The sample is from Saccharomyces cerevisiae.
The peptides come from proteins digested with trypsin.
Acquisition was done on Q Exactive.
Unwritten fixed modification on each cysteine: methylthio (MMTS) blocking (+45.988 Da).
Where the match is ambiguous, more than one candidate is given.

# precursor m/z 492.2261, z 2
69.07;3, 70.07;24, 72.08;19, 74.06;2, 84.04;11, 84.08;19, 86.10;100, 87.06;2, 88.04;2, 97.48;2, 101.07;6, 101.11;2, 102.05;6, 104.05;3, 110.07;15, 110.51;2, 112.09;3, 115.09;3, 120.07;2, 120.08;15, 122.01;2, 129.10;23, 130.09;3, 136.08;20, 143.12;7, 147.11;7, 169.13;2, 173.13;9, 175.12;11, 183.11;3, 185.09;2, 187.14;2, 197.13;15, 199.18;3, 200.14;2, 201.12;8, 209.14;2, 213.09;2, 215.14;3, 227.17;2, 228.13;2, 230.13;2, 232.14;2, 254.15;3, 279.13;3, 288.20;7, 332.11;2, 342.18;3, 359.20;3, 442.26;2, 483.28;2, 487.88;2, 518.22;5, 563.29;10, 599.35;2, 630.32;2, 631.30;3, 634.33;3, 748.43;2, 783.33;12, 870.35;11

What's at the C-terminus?
Arginine, symbol R.

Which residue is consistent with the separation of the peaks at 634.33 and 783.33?
The peaks are 149.00 apart, matching cysteine (C) with methylthio (MMTS) blocking with residue mass 149.00.

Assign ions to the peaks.
y1 +R at 175.12; y3 +PS at 359.20; y5 +GF at 563.29; y6 +A at 634.33; y7 +C at 783.33; y8 +S at 870.35; b2 +IS at 201.12; y3-NH3 at 342.18; b2-H2O at 183.11; b3-H2O at 332.11; a2 at 173.13; internal-PS at 185.09; imm. P at 70.07; imm. L/I at 86.10; imm. R-NH3 at 112.09; imm. F at 120.08

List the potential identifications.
{"ISCAGFPSR": "99%"}

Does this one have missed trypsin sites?
No missed sites.

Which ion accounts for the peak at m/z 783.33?
mz=783.33; ion=y7; description=the last 7 residues (CAGFPSR), charge 1+